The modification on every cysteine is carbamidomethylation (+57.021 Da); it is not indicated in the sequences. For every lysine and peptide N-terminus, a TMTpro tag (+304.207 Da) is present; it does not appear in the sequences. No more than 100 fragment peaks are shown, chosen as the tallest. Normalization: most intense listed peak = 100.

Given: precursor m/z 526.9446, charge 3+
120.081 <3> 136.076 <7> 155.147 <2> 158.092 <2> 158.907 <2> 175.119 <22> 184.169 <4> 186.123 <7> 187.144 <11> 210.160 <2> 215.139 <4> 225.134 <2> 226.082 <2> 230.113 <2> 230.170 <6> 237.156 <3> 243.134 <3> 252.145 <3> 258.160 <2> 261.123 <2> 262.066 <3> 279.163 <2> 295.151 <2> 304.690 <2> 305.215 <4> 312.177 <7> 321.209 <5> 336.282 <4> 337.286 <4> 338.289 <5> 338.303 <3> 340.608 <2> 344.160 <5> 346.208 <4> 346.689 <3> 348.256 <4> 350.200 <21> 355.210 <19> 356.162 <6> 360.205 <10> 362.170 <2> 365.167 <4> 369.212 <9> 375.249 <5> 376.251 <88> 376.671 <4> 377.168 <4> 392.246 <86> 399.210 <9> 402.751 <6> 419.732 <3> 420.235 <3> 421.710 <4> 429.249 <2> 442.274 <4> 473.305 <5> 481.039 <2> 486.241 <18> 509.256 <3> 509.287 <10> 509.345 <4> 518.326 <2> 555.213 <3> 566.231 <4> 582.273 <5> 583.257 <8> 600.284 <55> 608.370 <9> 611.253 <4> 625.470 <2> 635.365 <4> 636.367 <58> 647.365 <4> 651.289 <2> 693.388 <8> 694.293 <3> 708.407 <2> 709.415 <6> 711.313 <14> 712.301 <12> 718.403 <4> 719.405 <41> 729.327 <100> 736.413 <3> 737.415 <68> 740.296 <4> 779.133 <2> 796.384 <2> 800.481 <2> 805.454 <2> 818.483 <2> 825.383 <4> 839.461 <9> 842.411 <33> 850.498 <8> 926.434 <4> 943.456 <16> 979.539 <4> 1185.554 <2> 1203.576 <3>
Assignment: APYTIENSSHR
Est. probability: 99%
PTMs: only the fixed ones
Molecular formula: C62[13C]7H108N18[15N]2O22
Theoretical neutral mass: 1577.8123 Da
Matched intensity: 66%
Backbone bonds with an ion: 10 of 10
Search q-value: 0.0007
Source protein: Bifunctional apoptosis regulator (Bfar, Q8R079)
Protein positions: 226-236
Species: Mus musculus
Order not shown by the fragments: none
Identified fragments:
ion	m/z
y6	729.327
b1	376.251
b4	737.415
b3	636.367
y5	600.284
b4-H2O	719.405
y7	842.411
y1	175.119
y4	486.241
y8	943.456
y6-H2O	711.313
y6-NH3	712.301
TI-CO internal	187.144
a3	608.370
y3	399.210
y5-NH3	583.257
b5	850.498
y2	312.177
immonium Y	136.076
a4	709.415
y6-H2O++	356.162
PYT-H2O internal	344.160
b2	473.305
y5-H2O	582.273
y7++	421.710
b6	979.539
y6++	365.167
y7-NH3	825.383
a1	348.256
TI internal	215.139
cleaved tag	305.215
y8-NH3	926.434
y10	1203.576
IE internal	243.134
y2-NH3	295.151
y10-H2O	1185.554
y1-NH3	158.092
PY internal	261.123
PYT internal	362.170

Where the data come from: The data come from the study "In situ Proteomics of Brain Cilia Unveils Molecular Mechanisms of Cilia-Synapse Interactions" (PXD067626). The specimen is from Mus musculus. Sample conditions: extract: streptavidin-enriched biotinylated proteins; fraction: fraction 4. Proteins were digested with trypsin. Acquired with HCD fragmentation.